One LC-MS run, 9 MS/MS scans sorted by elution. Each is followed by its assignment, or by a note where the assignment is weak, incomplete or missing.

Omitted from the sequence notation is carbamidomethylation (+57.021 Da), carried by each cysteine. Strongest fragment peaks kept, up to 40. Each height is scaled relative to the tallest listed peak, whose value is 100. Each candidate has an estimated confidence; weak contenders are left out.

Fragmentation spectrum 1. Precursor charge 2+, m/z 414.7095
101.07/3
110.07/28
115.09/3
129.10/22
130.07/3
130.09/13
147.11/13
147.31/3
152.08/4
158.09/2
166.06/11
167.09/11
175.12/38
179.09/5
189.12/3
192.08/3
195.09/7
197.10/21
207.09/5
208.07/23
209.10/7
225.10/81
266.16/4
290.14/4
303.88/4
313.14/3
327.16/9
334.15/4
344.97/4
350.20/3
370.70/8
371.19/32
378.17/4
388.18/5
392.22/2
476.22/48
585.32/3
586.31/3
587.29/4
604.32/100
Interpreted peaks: no assignments
Putative IDs: no peptide assigned

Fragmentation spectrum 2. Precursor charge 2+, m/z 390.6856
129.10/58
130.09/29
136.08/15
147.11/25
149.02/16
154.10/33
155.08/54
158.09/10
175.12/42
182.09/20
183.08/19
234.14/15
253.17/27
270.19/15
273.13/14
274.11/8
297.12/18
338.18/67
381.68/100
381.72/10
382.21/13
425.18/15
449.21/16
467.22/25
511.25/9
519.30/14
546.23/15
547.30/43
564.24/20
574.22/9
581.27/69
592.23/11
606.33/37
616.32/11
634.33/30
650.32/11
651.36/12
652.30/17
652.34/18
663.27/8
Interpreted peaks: no assignments
Putative IDs: not identified

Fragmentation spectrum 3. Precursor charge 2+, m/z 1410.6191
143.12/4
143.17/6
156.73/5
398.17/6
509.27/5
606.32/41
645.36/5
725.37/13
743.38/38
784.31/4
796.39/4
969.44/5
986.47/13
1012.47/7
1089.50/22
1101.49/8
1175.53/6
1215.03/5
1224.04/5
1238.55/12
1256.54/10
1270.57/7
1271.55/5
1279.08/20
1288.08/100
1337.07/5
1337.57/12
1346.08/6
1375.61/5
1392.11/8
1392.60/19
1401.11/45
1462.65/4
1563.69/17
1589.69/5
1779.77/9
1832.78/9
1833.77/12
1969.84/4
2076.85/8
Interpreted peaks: no assignments
Putative IDs: none found

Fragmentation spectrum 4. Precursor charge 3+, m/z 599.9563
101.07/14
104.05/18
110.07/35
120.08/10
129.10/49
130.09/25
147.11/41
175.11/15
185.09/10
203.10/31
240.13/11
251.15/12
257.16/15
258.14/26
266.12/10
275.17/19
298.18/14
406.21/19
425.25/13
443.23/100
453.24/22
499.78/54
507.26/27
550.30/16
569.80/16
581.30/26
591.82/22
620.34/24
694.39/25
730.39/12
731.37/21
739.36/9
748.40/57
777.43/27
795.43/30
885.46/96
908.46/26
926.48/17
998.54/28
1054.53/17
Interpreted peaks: 147.11 is y1, 129.10 is y1-H2O, 130.09 is y1-NH3, 101.07 is imm. Q, 104.05 is imm. M, 120.08 is imm. F
Putative IDs:
  MMKENVAFEQEKEGK (confidence 0.55)
  TQQFNICTLSAEEQK at M+1 (confidence 0.10)
Different peptides fit this precursor.

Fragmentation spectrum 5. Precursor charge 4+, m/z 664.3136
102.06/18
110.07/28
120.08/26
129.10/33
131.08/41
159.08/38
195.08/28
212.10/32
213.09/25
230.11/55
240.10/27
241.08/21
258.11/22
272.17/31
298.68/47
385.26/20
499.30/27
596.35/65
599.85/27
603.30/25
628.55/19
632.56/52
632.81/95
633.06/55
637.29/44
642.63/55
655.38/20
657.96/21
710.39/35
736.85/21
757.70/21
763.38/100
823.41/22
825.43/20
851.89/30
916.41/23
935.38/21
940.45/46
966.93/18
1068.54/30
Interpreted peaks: no assignments
Putative IDs: no reliable match

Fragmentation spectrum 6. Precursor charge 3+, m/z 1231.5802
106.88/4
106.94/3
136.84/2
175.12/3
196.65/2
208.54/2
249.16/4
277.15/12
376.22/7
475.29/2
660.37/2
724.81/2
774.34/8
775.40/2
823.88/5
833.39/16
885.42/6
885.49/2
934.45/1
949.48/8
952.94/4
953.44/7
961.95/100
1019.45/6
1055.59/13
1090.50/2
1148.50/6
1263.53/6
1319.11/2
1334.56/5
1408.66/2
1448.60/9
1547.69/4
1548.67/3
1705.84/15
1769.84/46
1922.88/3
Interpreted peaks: no assignments
Putative IDs: no peptide assigned

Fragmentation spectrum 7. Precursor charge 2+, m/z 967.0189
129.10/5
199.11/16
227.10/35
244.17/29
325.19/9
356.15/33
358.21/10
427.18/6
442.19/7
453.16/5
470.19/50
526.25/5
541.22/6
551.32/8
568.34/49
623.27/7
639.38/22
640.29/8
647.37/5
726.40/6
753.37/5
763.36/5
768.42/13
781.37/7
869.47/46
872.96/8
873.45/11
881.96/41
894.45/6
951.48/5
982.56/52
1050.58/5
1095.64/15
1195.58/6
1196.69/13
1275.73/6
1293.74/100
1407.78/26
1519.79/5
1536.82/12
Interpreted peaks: 1293.74 is y10, 647.37 is y10^2, 1407.78 is y11, 1536.82 is y12, 526.25 is b5, 640.29 is b6, 753.37 is b7, 129.10 is y1-H2O, 1275.73 is y10-H2O, 1519.79 is y12-NH3, 623.27 is b6-NH3
Putative IDs:
  (pyro)-QTALENLLAHWQRLEK (confidence 0.70)

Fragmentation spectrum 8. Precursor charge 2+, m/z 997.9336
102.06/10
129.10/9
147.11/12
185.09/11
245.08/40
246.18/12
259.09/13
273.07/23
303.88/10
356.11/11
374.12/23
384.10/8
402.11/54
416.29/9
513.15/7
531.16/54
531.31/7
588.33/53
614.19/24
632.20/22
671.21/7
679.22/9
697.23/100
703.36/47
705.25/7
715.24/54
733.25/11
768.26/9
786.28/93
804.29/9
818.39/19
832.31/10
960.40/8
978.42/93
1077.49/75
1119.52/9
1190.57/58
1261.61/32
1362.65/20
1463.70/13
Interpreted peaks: no assignments
Putative IDs: no peptide assigned

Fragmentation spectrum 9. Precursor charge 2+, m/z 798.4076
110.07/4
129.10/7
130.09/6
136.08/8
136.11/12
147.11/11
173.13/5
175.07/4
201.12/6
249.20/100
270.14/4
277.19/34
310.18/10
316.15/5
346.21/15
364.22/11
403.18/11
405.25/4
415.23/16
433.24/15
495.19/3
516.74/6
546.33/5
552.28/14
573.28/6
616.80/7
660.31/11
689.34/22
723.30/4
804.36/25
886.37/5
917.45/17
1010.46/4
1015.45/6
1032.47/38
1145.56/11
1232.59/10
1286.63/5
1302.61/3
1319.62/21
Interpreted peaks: no assignments
Putative IDs: unidentified

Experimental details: Biological source: Homo sapiens. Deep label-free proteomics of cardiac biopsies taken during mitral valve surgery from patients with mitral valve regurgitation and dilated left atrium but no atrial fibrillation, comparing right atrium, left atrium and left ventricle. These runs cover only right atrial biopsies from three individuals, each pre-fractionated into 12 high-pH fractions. Sample conditions: material: right atrium biopsy; clinical group: mitral valve regurgitation; fraction: 7. The protease used was trypsin. These are HCD spectra acquired on Q Exactive.